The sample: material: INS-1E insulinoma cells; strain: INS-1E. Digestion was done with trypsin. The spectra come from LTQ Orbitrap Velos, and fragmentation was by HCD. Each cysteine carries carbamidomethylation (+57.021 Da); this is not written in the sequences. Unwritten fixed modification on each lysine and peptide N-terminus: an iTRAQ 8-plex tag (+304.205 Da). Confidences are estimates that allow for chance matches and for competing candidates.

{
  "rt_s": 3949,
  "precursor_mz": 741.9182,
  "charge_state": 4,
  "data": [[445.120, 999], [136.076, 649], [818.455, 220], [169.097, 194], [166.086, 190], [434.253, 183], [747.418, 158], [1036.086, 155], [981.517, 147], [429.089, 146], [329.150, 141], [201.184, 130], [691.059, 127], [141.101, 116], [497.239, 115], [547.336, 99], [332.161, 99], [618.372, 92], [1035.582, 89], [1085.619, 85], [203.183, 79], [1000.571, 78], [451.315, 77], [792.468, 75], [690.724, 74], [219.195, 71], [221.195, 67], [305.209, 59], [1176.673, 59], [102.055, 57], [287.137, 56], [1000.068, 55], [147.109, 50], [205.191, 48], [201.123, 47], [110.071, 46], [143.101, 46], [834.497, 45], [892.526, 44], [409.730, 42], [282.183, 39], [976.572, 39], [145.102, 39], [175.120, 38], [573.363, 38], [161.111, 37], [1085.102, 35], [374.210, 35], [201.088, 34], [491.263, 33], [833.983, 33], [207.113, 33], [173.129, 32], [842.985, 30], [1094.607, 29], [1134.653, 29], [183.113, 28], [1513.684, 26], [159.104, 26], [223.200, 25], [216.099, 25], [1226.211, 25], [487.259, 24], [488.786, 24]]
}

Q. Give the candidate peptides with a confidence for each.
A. EIAEAYLGKTVTNAVVTVPAYF [firm, 99%]

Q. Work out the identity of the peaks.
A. 136.076 is immonium Y, 818.455 is b(5), 169.097 is internal-PA, 166.086 is y(1), 434.253 is b(1), 747.418 is b(4), 1036.086 is b(14) 2+ iso1, 981.517 is b(6), 329.150 is y(2), 141.101 is internal-PA-CO, 497.239 is y(4), 547.336 is b(2), 332.161 is internal-PAY, 618.372 is b(3), 1035.582 is b(14) 2+, 1085.619 is b(15) 2+ iso1, 1000.571 is b(13) 2+ iso1, 792.468 is b(9) 2+, 305.209 is intact tag, 1176.673 is b(17)-NH3 2+, 102.055 is immonium E, 287.137 is internal-TNA, 1000.068 is b(13) 2+, 201.123 is internal-TV, 834.497 is b(10)-H2O 2+ iso1, 892.526 is b(11) 2+, 1085.102 is b(15) 2+, 201.088 is internal-AE, 833.983 is b(10)-H2O 2+, 173.129 is internal-TV-CO, 842.985 is b(10) 2+, 1094.607 is b(7), 1134.653 is b(16) 2+, 183.113 is internal-TV-H2O, 216.099 is internal-TN, 1226.211 is b(18)-NH3 2+

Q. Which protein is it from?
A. Heat shock cognate 71 kDa protein (Hspa8, P63018, Rattus norvegicus), residues 129 to 150; it is shared, with other genes numbering 4.

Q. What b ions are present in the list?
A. b1, b2, b3, b4, b5, b6, b7, b9, b10, b11, b13, b14, b15 and b16.

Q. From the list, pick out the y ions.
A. y1, y2 and y4.